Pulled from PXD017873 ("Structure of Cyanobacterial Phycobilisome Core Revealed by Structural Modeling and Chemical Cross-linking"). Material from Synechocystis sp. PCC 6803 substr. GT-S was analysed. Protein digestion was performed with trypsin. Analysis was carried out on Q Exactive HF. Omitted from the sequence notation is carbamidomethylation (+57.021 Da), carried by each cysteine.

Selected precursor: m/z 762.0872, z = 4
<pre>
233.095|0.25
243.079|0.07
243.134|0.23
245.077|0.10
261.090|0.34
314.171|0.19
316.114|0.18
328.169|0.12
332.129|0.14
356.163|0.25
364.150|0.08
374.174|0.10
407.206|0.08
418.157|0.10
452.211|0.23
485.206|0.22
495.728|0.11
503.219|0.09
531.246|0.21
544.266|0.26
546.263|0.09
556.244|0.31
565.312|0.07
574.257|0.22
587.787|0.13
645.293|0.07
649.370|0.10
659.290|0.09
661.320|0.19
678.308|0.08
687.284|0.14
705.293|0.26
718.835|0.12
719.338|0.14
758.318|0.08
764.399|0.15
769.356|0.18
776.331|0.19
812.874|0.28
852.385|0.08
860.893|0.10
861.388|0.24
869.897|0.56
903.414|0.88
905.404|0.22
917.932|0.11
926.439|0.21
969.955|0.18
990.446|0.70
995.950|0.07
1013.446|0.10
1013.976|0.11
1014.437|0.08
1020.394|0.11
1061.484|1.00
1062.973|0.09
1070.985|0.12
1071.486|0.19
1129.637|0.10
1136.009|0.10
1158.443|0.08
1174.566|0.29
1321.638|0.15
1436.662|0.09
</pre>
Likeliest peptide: EMIEAMAEDSSLNSTDFIASPFDHMTR
Confidence: 0.99
Elemental formula: C128H197N33O47S3
Monoisotopic mass: 3044.3202 Da
Source protein: Allophycocyanin subunit beta-18 (apcF, P74551)
Residues: 136-162
Species: Synechocystis sp.
Order not shown by the fragments: E1-M2, P21-F22, M25-R27
Ion assignments: a2 at 233.095, b2-18 at 243.079, int(IE) at 243.134, int(ED) at 245.077, b2 at 261.090, int(IEA) at 314.171, int(AED) at 316.114, int(EAM) at 332.129, b3-18 at 356.163, int(TDF) at 364.150, b3 at 374.174, y3 at 407.206, int(NSTD) at 418.157, y7^2+ at 452.211, b4-18 at 485.206, y8^2+ at 495.728, b4 at 503.219, y9^2+ at 531.246, y4 at 544.266, a5 at 546.263, b5-18 at 556.244, b5 at 574.257, y10^2+ at 587.787, y5 at 659.290, y11^2+ at 661.320, b6-18 at 687.284, b6 at 705.293, y12^2+ at 718.835, y12^2+ iso1 at 719.338, b7-18 at 758.318, y13^2+ at 769.356, b7 at 776.331, y14^2+ at 812.874, y15-18^2+ at 860.893, y15-17^2+ at 861.388, y15^2+ at 869.897, y7 at 903.414, y16-17^2+ at 917.932, y16^2+ at 926.439, y17^2+ at 969.955, y8 at 990.446, b9 at 1020.394, y9 at 1061.484, y19^2+ at 1070.985, y19^2+ iso1 at 1071.486, y10 at 1174.566, y11 at 1321.638, y12 at 1436.662